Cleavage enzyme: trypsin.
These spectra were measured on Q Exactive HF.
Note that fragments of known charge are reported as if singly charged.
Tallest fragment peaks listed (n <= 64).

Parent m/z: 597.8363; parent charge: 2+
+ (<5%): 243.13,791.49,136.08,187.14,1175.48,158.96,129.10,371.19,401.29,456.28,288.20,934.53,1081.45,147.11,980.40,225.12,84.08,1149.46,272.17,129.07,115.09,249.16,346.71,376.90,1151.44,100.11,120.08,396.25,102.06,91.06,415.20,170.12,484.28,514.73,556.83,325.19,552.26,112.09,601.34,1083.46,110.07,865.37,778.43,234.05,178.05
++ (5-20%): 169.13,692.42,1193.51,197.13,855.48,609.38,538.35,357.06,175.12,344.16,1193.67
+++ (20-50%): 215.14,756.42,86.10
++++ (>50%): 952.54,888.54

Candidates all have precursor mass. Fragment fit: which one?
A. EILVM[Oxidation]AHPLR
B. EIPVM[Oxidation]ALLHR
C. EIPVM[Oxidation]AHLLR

Chosen: C (EIPVM[Oxidation]AHLLR).

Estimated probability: 0.99
Labelled peaks: 952.54 y8+; 888.54 y8-CH4SO+; 215.14 a2+; 756.42 y6+; 86.10 Imm-L/I; 169.13 internal-PV-CO; 692.42 y6-CH4SO+; 197.13 internal-PV; 855.48 y7+; 609.38 y5+; 538.35 y4+; 175.12 y1+; 344.16 internal-PVM[Oxidation]; 243.13 b2+; 791.49 y7-CH4SO+; 401.29 y3+; 288.20 y2+; 225.12 b2-H2O+; 102.06 a1+; 415.20 internal-PVM[Oxidation]A; 552.26 internal-PVM[Oxidation]AH; 112.09 Imm-R-NH3; 110.07 Imm-H